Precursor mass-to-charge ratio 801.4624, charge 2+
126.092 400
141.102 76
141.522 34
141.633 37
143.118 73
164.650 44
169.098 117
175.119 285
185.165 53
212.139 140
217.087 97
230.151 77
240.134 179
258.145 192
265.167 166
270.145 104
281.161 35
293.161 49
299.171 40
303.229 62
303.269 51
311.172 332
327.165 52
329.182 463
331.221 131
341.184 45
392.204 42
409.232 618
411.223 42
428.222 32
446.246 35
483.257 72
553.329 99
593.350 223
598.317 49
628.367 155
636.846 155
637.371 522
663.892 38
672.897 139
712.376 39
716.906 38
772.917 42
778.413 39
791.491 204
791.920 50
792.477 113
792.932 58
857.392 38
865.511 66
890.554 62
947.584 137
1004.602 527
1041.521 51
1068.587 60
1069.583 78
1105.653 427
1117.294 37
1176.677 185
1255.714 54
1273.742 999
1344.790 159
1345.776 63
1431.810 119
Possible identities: no confident match

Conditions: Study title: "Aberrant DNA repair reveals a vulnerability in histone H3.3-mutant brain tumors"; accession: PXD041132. Species: Homo sapiens. The sample: strain: U2OS; material: cells (histone gel bands from total extract). Peptides were generated by digestion with trypsin. Which instrument and fragmentation? Q Exactive HF and HCD.